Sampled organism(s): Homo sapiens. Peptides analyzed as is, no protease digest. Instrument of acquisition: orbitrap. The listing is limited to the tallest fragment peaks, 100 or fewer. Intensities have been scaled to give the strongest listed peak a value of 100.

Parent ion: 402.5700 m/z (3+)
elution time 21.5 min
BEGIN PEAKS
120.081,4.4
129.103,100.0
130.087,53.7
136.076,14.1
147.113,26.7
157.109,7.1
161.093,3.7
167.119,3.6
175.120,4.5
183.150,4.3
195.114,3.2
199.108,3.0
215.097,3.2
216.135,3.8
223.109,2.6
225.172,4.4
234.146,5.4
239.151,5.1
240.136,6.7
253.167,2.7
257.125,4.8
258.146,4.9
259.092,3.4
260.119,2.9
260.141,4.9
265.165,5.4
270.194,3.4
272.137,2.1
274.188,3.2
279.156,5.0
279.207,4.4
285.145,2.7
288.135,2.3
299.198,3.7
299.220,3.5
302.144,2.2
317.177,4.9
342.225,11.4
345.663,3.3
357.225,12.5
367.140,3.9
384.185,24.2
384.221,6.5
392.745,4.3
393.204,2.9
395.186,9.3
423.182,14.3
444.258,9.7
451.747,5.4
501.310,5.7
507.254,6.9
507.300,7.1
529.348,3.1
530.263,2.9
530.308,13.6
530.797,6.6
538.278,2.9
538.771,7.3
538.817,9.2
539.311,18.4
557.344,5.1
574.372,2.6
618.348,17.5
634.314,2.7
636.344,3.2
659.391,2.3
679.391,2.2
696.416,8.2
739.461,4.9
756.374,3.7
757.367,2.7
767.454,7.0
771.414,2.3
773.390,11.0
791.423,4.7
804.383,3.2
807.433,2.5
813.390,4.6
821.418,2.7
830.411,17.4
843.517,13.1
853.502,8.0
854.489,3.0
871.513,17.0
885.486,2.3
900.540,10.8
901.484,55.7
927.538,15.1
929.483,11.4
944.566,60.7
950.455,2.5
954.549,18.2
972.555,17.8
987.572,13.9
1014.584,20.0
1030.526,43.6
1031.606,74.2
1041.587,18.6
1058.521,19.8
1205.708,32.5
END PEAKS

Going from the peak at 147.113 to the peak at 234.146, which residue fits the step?
With a residue mass of 87.032, serine (S) matches the gap of 87.033.

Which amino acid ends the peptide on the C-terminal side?
Lysine (K)

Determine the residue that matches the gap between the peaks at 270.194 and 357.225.
The two peaks differ by 87.031; this matches serine (S), residue mass 87.032.

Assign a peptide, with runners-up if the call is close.
RLSSLRASTSK (99%)

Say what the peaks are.
y1-H2O	129.10
y1-NH3	130.09
y1	147.11
y2-H2O	216.14
y2	234.15
b2-NH3	253.17
b2	270.19
b3	357.23
b7 2+	392.75
b4	444.26
a5	529.35
b5	557.34
b6-NH3	696.42
b7-NH3	767.45
a8	843.52
b8-H2O	853.50
b8-NH3	854.49
b8	871.51
a9	944.57
b9-H2O	954.55
b9	972.56
b10-H2O	1041.59
precursor	1205.71

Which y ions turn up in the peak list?
y1 and y2.